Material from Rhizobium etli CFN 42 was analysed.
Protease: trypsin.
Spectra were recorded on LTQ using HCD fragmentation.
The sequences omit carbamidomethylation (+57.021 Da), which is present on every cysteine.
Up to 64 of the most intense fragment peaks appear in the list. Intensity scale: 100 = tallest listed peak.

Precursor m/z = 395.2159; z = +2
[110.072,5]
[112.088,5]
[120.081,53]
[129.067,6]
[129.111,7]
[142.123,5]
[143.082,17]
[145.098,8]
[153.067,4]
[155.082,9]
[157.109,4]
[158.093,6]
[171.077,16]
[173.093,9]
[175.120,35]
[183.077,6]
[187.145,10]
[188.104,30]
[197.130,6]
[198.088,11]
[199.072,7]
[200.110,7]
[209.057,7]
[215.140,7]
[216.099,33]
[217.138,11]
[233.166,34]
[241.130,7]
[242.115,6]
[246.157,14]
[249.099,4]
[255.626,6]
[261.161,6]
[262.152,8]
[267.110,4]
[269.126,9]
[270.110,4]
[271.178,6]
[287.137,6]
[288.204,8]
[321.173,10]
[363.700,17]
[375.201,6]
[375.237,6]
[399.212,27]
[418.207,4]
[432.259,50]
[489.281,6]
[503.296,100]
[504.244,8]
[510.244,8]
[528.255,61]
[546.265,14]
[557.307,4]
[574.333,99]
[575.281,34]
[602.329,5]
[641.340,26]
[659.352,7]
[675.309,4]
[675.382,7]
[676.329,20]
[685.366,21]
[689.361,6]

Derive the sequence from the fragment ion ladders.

In neutral form, the 2+ precursor at m/z 395.2159 has a mass of 788.417 Da.

y series | from C-terminus | start H2O + H+ (19.018):
y1 175.120: +156.102 = R
y2 288.204: +113.084 = L/I
y3 375.237: +87.033 = S
y4 432.259: +57.022 = G
y5 503.296: +71.037 = A
y6 574.333: +71.037 = A
y7 675.382: +101.049 = T
From the final y ion to the whole peptide (MH+): 114.04 = N

b series, read from the N-terminus, beginning at a proton (1.007):
b2 216.099: +215.092 = perhaps N + T, or Q + S (order unknown)
b3 287.137: +71.038 = A

Peptide matched to the spectrum: NTAAGSLR, computed mass 788.414 Da. The steps do not tell L from I, so the letters chosen there are not shown by the ladders.

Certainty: 0.99
Interpreted peaks:
m/z 112.088: imm R-NH3
m/z 129.067: int. AG
m/z 143.082: int. AA
m/z 145.098: int. TA-CO
m/z 155.082: int. TA-H2O
m/z 157.109: y(1)-H2O+
m/z 158.093: y(1)-NH3+
m/z 173.093: int. TA
m/z 175.120: y(1)+
m/z 188.104: a(2)+
m/z 198.088: b(2)-H2O+
m/z 199.072: b(2)-NH3+
m/z 216.099: b(2)+
m/z 269.126: b(3)-H2O+
m/z 270.110: b(3)-NH3+
m/z 271.178: y(2)-NH3+
m/z 287.137: b(3)+
m/z 288.204: y(2)+
m/z 375.237: y(3)+
m/z 432.259: y(4)+
m/z 503.296: y(5)+
m/z 557.307: y(6)-NH3+
m/z 574.333: y(6)+
m/z 675.382: y(7)+